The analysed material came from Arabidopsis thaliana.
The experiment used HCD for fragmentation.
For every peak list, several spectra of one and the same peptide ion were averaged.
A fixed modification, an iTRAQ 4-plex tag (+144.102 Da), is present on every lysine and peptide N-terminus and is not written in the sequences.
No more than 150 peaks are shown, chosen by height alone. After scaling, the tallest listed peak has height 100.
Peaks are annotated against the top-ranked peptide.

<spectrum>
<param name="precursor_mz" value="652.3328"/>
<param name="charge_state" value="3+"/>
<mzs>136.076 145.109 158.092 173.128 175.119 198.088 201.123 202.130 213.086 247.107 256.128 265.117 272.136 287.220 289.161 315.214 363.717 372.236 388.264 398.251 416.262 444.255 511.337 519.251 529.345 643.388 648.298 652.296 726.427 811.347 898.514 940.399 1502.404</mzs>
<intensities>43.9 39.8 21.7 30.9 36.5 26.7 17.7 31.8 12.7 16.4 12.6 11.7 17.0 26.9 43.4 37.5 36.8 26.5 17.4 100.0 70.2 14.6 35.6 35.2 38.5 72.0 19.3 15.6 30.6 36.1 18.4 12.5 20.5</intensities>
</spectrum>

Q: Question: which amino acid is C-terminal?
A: Arginine (R)

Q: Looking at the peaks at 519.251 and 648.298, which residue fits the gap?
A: A difference of 129.047 is observed; it matches glutamate (E), residue mass 129.043.

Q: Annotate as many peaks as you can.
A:
| m/z | ion |
|---|---|
| 136.076 | Imm-Y |
| 145.109 | cleaved tag |
| 158.092 | y(1)-NH3+ |
| 173.128 | internal TV-CO |
| 175.119 | y(1)+ |
| 201.123 | internal TV |
| 202.130 | b(1)+ |
| 272.136 | y(2)-NH3+ |
| 287.220 | a(2)+ |
| 289.161 | y(2)+ |
| 315.214 | b(2)+ |
| 388.264 | a(3)+ |
| 398.251 | b(3)-H2O+ |
| 416.262 | b(3)+ |
| 511.337 | b(4)-H2O+ |
| 519.251 | y(4)+ |
| 529.345 | b(4)+ |
| 643.388 | b(5)+ |
| 648.298 | y(5)+ |
| 726.427 | b(6)-H2O+ |
| 898.514 | b(8)-H2O+ |
| 940.399 | y(7)+ |

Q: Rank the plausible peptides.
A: GITINTATVEYETENR
Posterior probability: 0.99

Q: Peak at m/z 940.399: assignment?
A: Assignment for m/z 940.399: y(7)+, i.e. the last 7 residues (EYETENR), charge 1+.

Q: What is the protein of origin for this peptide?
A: Elongation factor Tu, chloroplastic (TUFA, P17745), residues 127 to 142.

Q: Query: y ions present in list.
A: y1, y2, y4, y5 and y7.

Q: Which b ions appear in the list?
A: b1, b2, b3, b4 and b5.